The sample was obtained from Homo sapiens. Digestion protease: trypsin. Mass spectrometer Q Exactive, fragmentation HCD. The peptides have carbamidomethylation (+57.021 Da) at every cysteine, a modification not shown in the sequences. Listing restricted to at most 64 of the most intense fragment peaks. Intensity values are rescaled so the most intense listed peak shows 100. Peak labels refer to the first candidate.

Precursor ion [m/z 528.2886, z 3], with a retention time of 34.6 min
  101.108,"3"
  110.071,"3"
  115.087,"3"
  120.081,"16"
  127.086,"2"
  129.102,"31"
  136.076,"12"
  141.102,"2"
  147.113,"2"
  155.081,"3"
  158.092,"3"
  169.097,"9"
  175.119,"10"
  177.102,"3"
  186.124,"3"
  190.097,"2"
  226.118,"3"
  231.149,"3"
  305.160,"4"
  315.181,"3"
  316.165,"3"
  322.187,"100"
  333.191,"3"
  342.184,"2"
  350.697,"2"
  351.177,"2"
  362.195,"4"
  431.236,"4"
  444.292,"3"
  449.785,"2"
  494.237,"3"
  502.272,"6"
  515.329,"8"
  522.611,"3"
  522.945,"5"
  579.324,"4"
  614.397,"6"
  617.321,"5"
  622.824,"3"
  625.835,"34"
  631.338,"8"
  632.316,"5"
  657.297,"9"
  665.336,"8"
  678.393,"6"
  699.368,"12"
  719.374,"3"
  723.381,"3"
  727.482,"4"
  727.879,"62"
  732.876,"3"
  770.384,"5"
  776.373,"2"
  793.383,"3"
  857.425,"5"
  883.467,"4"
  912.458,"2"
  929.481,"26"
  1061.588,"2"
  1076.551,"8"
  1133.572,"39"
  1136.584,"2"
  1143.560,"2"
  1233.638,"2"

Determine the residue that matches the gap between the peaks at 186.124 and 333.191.
Taking the difference yields 147.067, in agreement with phenylalanine (F), residue mass 147.068.

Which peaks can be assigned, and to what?
175.12 is y1 +R, 322.19 is y2 +F, 494.24 is y4 +GD, 657.30 is y5 +Y, 770.38 is y6 +L, 883.47 is y7 +I, 625.84 is y10 2+ +PNR, 699.37 is y11 2+ +F, 727.88 is y12 2+ +G, 186.12 is b2 +KG, 333.19 is b3 +F, 350.70 is b6 2+ +PNR, 631.34 is b11 2+, 158.09 is y1-NH3, 305.16 is y2-NH3, 1136.58 is y9-NH3, 1233.64 is y10-NH3, 617.32 is y10-NH3 2+, 719.37 is y12-NH3 2+, 169.10 is b2-NH3, 315.18 is b3-H2O, 316.17 is b3-NH3, 342.18 is b6-NH3 2+, 622.82 is b11-NH3 2+, 101.11 is a1, 522.61 is parent-NH3 3+, 120.08 is Imm-F, 136.08 is Imm-Y, 522.95 is parent-NH3 3+ isotope

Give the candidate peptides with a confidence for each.
KGFPNRILYGDFR (secure)